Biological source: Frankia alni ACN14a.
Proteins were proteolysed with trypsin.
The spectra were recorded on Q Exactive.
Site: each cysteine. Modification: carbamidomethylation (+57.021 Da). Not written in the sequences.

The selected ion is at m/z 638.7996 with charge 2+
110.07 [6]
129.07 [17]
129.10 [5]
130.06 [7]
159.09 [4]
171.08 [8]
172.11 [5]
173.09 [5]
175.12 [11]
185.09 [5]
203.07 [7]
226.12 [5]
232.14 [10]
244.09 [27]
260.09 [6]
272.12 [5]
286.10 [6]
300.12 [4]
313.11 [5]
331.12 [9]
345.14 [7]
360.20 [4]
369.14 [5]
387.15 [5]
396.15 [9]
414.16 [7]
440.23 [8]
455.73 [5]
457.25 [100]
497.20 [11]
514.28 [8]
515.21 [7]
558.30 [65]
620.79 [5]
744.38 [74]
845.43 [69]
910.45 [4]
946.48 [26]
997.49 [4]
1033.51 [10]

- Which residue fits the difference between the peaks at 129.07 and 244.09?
  The match is aspartate (D): gap 115.02, residue mass 115.03.

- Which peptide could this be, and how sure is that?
  AGDSTTWTPQGR
Posterior probability: 0.99
Not ruled out: none found

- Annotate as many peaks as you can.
  y1+ at 175.12, y2+ at 232.14, y3+ at 360.20, y4+ at 457.25, y5+ at 558.30, y6+ at 744.38, y7+ at 845.43, y8+ at 946.48, y9+ at 1033.51, b2+ at 129.07, b3+ at 244.09, b4+ at 331.12, y4-NH3+ at 440.23, b4-H2O+ at 313.11, b5-H2O+ at 414.16, b6-H2O+ at 515.21, internal DS at 203.07, internal PQ at 226.12, internal GDS at 260.09, imm. W at 159.09

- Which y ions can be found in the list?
  y1, y2, y3, y4, y5, y6, y7, y8 and y9.

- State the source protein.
  Thiolase, lipid-transfer protein (FRAAL3848, Q0RJ24), residues 124 to 135.

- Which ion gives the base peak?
  That's y4+ at m/z 457.25, in other words the last 4 residues (PQGR), charge 1+.

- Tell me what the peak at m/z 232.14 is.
  m/z 232.14: y2+, the last 2 residues (GR), charge 1+.